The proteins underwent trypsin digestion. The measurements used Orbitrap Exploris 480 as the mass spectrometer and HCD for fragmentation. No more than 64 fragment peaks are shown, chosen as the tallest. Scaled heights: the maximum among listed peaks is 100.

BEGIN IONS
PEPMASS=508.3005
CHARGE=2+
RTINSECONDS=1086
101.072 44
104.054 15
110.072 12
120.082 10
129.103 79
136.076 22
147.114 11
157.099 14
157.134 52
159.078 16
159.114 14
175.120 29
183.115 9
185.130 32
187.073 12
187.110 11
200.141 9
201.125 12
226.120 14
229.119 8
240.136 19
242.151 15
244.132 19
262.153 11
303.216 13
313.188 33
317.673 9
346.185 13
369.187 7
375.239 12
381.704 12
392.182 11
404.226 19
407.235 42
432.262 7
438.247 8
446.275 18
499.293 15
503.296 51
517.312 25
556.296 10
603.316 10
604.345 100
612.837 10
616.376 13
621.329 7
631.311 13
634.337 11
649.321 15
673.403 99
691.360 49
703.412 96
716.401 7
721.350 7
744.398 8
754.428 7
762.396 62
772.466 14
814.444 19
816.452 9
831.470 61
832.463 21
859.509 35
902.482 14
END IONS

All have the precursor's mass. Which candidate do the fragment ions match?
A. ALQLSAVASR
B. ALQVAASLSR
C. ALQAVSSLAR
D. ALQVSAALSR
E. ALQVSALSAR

D. Counting the matched b and y ions gives 8 for A, 8 for B, 6 for C, 11 for D and 9 for E.

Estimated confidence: 99%
Peak assignments: imm Q = 101.072 | a2 = 157.134 | y1 = 175.120 | b2 = 185.130 | y2 = 262.153 | b3 = 313.188 | y3 = 375.239 | y8-H2O(2+) = 407.235 | y4 = 446.275 | b5 = 499.293 | y5 = 517.312 | y6 = 604.345 | y7 = 703.412 | y8-NH3 = 814.444 | y8 = 831.470
Probable co-eluting peptide: EKLDYIAGMAEKR (3+), giving y2 = 303.216 | y3 = 432.262 | y4 = 503.296 | y5 = 634.337 | b5 = 649.321 | y6 = 691.360 | y7 = 762.396